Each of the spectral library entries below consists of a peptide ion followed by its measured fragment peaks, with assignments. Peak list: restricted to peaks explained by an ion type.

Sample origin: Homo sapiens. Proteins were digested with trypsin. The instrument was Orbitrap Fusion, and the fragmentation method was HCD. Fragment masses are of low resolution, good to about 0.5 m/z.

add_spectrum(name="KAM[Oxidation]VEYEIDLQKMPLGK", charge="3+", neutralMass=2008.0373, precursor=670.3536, m_z=np.array([129.11,136.10,147.13,204.14,414.31,415.25,457.98,515.43,545.37,572.00,575.33,664.77,673.43,674.44,738.43,739.38,783.54,789.60,798.70,801.62,802.59,867.48,868.42,914.62,941.26,1029.65,1030.62,1095.53,1096.60,1208.62,1336.72]), RelativeIntensity=np.array([91.9,25.3,20.9,54.6,100.0,18.9,41.6,20.0,49.7,22.4,31.6,44.6,64.2,27.5,42.5,21.9,21.7,19.1,36.8,44.4,19.8,84.5,37.7,31.0,25.6,46.2,25.1,77.6,36.6,17.0,17.7]), assignment=["y1-H2O","immonium Y","y1","y2","y4","y4 13C","y8²⁺","y9²⁺","y5","y10²⁺","b5","precursor-H2O³⁺","y6","y6 13C","b6","b6 13C","y7-H2O","b13-H2O²⁺","b13²⁺","y7","y7 13C","b7","b7 13C","y8","y16²⁺","y9","y9 13C","b9","b9 13C","b10","b11"])
Reliability: high, 99%

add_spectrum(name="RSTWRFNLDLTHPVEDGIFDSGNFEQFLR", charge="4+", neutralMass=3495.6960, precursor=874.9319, m_z=np.array([588.81,618.53,675.98,713.64,764.70,870.88,931.48,975.73,984.76,1010.62,1097.62,1212.62,1213.61,1359.74,1360.72]), RelativeIntensity=np.array([7.4,15.8,100.0,22.3,67.1,15.1,8.0,8.0,9.8,15.4,21.3,16.2,12.7,21.7,21.4]), assignment=["b9²⁺","b15³⁺","b17³⁺","b18³⁺","b12²⁺","precursor-H2O⁴⁺","b7-NH3","b16-H2O²⁺","b16²⁺","y8","y9","y10","y10 13C","y11","y11 13C"])
Reliability: high, 99%

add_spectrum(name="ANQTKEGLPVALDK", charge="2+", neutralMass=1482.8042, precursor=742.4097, m_z=np.array([129.08,147.07,186.13,262.15,314.21,375.27,415.21,446.22,642.43,733.74,812.54,842.46,941.56,942.63,1069.70,1070.65,1170.75]), RelativeIntensity=np.array([67.4,40.1,26.3,70.5,35.6,36.6,44.4,35.8,100.0,70.8,51.9,41.5,71.7,42.1,42.5,35.8,40.6]), assignment=["y1-H2O","y1","b2","y2","b3","y3","b4","y4","y6","precursor-H2O²⁺","y8","b8","y9","y9 13C","y10","y10 13C","y11"])
Reliability: high, 99%

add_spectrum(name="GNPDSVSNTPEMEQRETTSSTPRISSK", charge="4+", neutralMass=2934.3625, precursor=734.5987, m_z=np.array([129.15,147.13,613.49,688.98,725.67,789.67,851.61,886.80,919.72,922.37,983.82,1032.78,1083.27,1140.25,1183.81]), RelativeIntensity=np.array([24.1,13.4,22.4,81.4,81.4,44.7,19.7,12.4,18.3,25.4,12.5,100.0,23.1,11.6,25.8]), assignment=["y1-H2O","y1","y16³⁺","y18³⁺","y13²⁺","y14²⁺ or y21³⁺","y23³⁺","b16²⁺","y16²⁺","y25³⁺","y17²⁺","y18²⁺","y19²⁺","y20²⁺","y21²⁺"])
Reliability: high, 99%